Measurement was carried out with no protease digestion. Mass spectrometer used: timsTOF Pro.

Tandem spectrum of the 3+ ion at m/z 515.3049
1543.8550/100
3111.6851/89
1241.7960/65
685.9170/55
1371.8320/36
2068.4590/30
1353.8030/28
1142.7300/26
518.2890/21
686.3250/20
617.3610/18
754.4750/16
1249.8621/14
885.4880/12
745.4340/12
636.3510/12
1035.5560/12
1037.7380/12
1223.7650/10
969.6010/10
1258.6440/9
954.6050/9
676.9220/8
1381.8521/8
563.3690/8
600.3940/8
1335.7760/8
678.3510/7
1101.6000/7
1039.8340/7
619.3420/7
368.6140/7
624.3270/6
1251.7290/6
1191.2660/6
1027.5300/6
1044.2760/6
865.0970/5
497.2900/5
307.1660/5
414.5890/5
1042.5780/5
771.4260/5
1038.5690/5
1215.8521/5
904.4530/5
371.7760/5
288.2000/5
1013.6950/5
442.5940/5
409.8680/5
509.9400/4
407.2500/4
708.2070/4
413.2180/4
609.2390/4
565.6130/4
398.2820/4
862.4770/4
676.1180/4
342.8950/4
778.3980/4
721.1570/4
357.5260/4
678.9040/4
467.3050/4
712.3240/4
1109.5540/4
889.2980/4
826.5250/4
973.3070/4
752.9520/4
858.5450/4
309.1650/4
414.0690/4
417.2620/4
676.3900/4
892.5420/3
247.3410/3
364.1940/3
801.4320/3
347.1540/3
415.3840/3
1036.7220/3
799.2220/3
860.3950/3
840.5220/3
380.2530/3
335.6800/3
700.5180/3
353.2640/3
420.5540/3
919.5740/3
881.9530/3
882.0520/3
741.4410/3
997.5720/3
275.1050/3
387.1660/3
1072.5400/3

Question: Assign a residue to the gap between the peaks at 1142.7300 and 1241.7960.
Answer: gap=99.0660; residue=valine (V); residue mass=99.0684

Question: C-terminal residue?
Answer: Arginine, i.e. R.

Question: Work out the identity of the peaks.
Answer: y2 288.2000, y4 518.2890, y5 617.3610, y7 858.5450, y9 1142.7300, y10 1241.7960, y11²⁺ 685.9170, y7-H2O 840.5220, y10-H2O 1223.7650, y11-NH3 1353.8030, y11-H2O²⁺ 676.9220, b11-H2O²⁺ 676.3900, a2 275.1050, int(KRL) 398.2820

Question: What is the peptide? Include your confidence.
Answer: (+42.01)-MEVKRLKVTELR
Conf.: firm

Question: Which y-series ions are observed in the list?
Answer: y2, y4, y5, y7, y9, y10 and y11.